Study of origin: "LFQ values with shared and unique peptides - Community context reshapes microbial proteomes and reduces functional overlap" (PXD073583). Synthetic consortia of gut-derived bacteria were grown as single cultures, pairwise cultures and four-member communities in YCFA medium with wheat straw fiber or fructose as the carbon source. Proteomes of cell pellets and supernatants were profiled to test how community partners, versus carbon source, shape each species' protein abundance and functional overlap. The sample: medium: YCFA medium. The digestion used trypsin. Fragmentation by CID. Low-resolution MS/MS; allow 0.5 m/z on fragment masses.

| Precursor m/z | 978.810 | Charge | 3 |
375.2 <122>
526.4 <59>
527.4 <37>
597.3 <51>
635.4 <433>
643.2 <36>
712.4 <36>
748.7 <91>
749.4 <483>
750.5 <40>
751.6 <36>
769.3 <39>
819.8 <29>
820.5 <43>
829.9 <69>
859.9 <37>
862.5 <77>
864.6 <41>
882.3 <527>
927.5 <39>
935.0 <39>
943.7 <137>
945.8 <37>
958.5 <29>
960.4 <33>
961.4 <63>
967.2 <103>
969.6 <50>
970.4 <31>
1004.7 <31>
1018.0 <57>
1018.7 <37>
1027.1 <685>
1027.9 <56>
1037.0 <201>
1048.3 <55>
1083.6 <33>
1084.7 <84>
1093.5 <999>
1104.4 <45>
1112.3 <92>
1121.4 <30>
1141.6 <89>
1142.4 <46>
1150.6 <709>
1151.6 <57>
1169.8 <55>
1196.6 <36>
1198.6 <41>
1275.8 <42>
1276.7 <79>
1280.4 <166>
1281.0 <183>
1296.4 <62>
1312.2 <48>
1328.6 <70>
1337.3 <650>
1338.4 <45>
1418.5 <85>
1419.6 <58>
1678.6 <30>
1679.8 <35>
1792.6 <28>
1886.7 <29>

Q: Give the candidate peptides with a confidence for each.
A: LQAAAAADGLPDMAQAYNNWLNPYIDK (prob. 0.99)

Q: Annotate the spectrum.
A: b(21)^2 at 1093.5 | b(22)^2 at 1150.6 | y(17)^2 at 1027.1 | b(25)^2 at 1337.3 | b(10) at 882.3 | y(6) at 749.4 | y(5) at 635.4 | b(20)^2 at 1037.0 | b(24)^2 at 1281.0 | b(19)^2 at 943.7 | y(3) at 375.2 | y(19)^2 at 1112.3 | b(16)^2 at 748.7 | b(22)-18^2 at 1141.6 | b(21)-18^2 at 1084.7 | y(10) at 1276.7 | y(7) at 862.5 | b(17)^2 at 829.9 | b(6) at 526.4 | y(17)-18^2 at 1018.0 | y(20)^2 at 1169.8 | b(7) at 597.3 | y(16)-18^2 at 969.6 | y(6)+i at 750.5 | b(9) at 769.3 | b(19)-18^2 at 935.0 | b(8) at 712.4 | y(18)^2 at 1083.6 | b(19) at 1886.7

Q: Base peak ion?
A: That's b(21)^2 at m/z 1093.5, in other words the first 21 residues (LQAAAAADGLPDMAQAYNNWL), charge 2+.

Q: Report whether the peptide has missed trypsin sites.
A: No missed cleavages.

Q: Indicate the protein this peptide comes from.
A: Multiple sugar transport system substrate-binding protein (SAMN02745229_01938, A0A1M5Z3V3, Butyrivibrio fibrisolvens), residues 117 to 143.